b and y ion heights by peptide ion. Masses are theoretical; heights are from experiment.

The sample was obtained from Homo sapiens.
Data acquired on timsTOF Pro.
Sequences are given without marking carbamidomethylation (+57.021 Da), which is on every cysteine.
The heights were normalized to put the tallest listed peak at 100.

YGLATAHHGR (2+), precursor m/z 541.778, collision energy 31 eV
369.199   100 (y3+) | 506.258   100 (y4+) |
506.261   96 (b5+) | 577.295   69 (y5+) |
577.298   61 (b6+) | 678.343   79 (y6+) |
749.380   26 (y7+) | 851.416   21 (b8+) |
862.464   98 (y8+) | 919.486   78 (y9+)

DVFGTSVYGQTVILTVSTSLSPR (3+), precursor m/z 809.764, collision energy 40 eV
359.204   30 (y3+) | 362.171   28 (b3+) |
472.288   25 (y4+) | 520.240   13 (b5+) |
559.320   30 (y5+) | 607.272   48 (b6+) |
660.367   100 (y6+) | 706.341   10 (b7+) |
747.400   50 (y7+) | 846.468   41 (y8+) |
869.404   17 (b8+) | 947.516   28 (y9+) |
1060.600   24 (y10+) | 1155.532   20 (b11+) |
1156.628   21 (y22++) | 1173.684   26 (y11+) |
1373.800   38 (y13+) | 1558.880   30 (y15+)

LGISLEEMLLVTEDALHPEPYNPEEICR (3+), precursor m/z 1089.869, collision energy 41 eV
371.229   63 (b4+) | 484.313   56 (b5+) |
613.356   48 (b6+) | 702.317   100 (y11++) |
873.439   48 (b8+) | 986.523   45 (b9+) |
1035.465   25 (y17++) | 1085.000   61 (y18++) |
1099.607   77 (b10+) | 1198.675   7 (b11+) |
1299.723   26 (b12+) | 1328.125   67 (y22++) |
1392.646   99 (y23++) | 1403.626   34 (y11+) |
1653.769   63 (y13+)